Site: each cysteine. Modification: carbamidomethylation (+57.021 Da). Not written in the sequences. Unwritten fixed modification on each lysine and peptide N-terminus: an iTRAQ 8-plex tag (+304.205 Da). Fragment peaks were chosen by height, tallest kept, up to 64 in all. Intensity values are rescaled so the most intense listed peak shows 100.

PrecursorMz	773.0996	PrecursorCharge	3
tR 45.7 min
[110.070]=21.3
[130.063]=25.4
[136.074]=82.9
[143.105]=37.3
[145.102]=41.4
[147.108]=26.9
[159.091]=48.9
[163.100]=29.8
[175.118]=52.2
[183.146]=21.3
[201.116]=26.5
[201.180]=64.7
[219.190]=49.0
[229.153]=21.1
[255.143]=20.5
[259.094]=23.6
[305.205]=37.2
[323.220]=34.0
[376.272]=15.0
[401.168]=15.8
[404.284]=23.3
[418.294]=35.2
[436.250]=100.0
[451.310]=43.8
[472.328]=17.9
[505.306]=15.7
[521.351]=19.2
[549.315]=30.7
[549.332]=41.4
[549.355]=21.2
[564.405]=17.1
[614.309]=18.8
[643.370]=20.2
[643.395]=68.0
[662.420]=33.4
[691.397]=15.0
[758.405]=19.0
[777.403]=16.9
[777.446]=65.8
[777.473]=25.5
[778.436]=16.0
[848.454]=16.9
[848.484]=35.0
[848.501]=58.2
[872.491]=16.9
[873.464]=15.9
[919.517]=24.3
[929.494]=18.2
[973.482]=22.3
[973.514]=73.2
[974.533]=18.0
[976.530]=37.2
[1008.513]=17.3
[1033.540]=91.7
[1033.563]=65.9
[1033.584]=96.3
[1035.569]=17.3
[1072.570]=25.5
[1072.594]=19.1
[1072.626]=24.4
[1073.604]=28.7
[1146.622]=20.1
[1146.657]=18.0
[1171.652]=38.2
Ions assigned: {"y1 +R": 175.118, "y4 +AIL": 472.328, "y6 +GN": 643.395, "y7 +D": 758.405, "y9 +TN": 973.514, "y10 +V": 1072.570, "y11 +V": 1171.652, "b1 +M": 436.250, "b2 +L": 549.332, "b3 +L": 662.420, "b4 +D": 777.446, "b5 +A": 848.484, "b6 +A": 919.517, "b7 +G": 976.530, "b8 +G": 1033.563, "b9 +I": 1146.657, "a2": 521.351}
Assignment: MLLDAAGGIVVTNDGNAILR [99%]
Modifications: only the fixed ones
Precursor mass error: -0.4 ppm
Share of listed intensity explained: 34%
Observed mass: 2316.277 Da

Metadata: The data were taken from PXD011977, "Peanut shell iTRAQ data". Organism of origin: Arachis hypogaea. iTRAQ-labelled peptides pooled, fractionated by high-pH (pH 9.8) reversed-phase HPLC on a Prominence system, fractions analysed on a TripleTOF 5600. Recorded for this sample: run type: fraction series; material: shell; extract: high-pH reversed-phase peptide fraction; itraq channels: mixed treatment conditions. The protease used was trypsin. Acquisition instrument: TripleTOF 5600.